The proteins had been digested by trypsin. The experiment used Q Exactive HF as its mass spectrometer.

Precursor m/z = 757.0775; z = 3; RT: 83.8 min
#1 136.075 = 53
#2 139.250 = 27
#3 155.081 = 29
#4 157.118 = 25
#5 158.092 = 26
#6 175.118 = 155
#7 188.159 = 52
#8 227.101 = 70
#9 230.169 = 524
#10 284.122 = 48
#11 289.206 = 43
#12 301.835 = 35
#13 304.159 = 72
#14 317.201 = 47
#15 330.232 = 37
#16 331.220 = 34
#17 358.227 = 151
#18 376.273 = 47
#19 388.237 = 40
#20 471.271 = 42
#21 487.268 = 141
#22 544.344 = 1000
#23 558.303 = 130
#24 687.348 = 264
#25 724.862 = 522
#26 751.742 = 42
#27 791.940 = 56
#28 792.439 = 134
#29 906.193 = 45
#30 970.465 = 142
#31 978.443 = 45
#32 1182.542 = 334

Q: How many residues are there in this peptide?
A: Peptide length = 14 residues.

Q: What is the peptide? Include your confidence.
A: [TMT6plex]-QEAEPGEPDPEQK[TMT6plex]K[TMT6plex]
Certainty: very strong, 99%

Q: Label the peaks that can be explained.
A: 155.081 [internal-PG], 227.101 [internal-EP], 230.169 [whole tag], 284.122 [internal-EPG], 330.232 [a1], 358.227 [b1], 376.273 [y1], 487.268 [b2], 544.344 [y5++], 558.303 [b3], 687.348 [b4], 791.940 [y10++], 970.465 [b7], 1182.542 [b9]

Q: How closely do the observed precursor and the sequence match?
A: Using the theoretical m/z of 757.0808, one obtains an error of -4.4 ppm.

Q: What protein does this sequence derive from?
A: Myosin phosphatase Rho-interacting protein (Mprip, P97434, Mus musculus), residues 513 to 526 (other genes whose proteins hold it: 3).